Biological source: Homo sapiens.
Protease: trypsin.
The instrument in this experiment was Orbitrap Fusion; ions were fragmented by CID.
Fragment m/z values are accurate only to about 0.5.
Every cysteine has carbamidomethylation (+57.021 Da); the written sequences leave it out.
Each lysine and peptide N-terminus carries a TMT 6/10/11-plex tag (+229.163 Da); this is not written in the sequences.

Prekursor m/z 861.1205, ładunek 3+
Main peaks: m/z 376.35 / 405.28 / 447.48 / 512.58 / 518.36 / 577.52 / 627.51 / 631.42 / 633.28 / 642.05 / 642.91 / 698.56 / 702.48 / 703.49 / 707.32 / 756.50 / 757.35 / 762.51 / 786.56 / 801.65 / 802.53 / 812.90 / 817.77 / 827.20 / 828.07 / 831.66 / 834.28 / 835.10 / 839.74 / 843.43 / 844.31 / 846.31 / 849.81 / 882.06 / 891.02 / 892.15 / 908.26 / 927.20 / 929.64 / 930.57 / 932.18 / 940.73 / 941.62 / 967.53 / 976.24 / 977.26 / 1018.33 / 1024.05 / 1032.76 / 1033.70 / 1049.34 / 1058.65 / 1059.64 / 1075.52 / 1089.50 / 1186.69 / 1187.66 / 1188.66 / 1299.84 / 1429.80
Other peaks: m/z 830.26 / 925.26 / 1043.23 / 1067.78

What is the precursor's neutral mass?
2580.340 Da = 3 × (m/z − 1.00728).

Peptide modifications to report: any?
No, none to report.

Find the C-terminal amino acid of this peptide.
R (arginine).

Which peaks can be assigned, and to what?
ion	m/z
y3	405.28
b6²⁺	447.48
y4	518.36
b8²⁺	577.52
b4	627.51
y5	631.42
b9²⁺	642.05
b10²⁺	698.56
y6	702.48
b5	756.50
b5 iso1	757.35
b11²⁺	762.51
y7	801.65
y7 iso1	802.53
b12²⁺	827.20
b13-H2O²⁺	882.06
b13²⁺	891.02
y8	929.64
y8 iso1	930.57
b14²⁺	940.73
b15²⁺	976.24
b16²⁺	1032.76
y9	1058.65
b17²⁺	1089.50
y10	1186.69
y10 iso1	1187.66
y11	1299.84

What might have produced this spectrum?
1. NAVLEHMEELQEQVALLTER (near certain)